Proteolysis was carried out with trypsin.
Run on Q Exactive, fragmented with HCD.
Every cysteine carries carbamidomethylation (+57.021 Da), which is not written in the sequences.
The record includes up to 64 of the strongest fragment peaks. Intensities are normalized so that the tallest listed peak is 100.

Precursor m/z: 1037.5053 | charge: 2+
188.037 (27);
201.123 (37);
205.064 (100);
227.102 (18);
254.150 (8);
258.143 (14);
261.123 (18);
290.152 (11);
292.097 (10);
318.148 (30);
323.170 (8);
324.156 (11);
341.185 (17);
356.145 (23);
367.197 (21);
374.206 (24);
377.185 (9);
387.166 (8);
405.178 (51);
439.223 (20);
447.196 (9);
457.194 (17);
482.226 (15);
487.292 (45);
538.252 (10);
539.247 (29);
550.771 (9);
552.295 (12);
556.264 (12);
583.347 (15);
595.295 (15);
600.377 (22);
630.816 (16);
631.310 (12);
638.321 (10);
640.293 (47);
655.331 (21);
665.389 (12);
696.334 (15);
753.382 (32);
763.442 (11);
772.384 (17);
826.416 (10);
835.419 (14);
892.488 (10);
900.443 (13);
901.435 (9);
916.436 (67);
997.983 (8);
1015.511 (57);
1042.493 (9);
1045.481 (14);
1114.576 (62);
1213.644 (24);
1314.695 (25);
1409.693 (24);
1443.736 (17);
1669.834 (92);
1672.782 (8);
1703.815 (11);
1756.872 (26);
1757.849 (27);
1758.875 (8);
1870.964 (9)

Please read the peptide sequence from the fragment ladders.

The neutral mass calculated from the precursor m/z 1037.5053 and charge 2+ is 2072.996 Da.

From a start of water plus a proton (19.018), the y ions read from the C-terminal end:
y(n) 367.197: +348.179 = a gap, left open
y(n) 482.226: +115.029 = a gap consistent with D
y(n) 539.247: +57.021 = G
y(n) 640.293: +101.046 = T
y(n) 753.382: +113.089 = L/I
y(n) 916.436: +163.054 = Y
y(n) 1015.511: +99.075 = V
y(n) 1114.576: +99.065 = V
y(n) 1213.644: +99.068 = V
y(n) 1314.695: +101.051 = T
y(n) 1443.736: +129.041 = E
y(n) 1669.834: +226.098 = a gap that may be E + P (this step gives no order)
y(n) 1756.872: +87.038 = S
The whole peptide (MH+) lies 317.13 above the last y ion, matching a gap that may be M + W (this step gives no order)

The b series is read from the N-terminus and starts from a proton (1.007):
b2 205.064: +204.057 = a gap that may be G + M(+15.99) (this step gives no order)
b3 318.148: +113.084 = L/I
b4 405.178: +87.030 = S

These singly charged ions give only part of the sequence: [gap 204.057]LS[gap 226.098]ETVVVYLTG[gap 115.029][gap 348.179]. I and L are not distinguished.

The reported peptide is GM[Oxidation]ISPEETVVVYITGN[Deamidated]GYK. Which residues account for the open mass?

204.057: GM[Oxidation], 204.057 by calculation
226.098: PE, 226.095 by calculation
115.029: N[Deamidated], 115.027 by calculation
348.179: GYK, 348.180 by calculation
Peptide mass: 2072.998 Da (calculated).

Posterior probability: 0.99
Labelled peaks:
205.064 → b2
1669.834 → y15
916.436 → y8
1114.576 → y10
1015.511 → y9
405.178 → b4
640.293 → y6
201.123 → int IS
753.382 → y7
318.148 → b3
539.247 → y5
1756.872 → y16
1314.695 → y12
1213.644 → y11
356.145 → int PEE
655.331 → int PEETVV
367.197 → y3
227.102 → int PE
1443.736 → y13
457.194 → int PEET
341.185 → b4-CH4SO
482.226 → y4
835.419 → y15++
556.264 → int PEETV
290.152 → a3
826.416 → y15-H2O++
377.185 → a4
254.150 → b3-CH4SO
387.166 → b4-H2O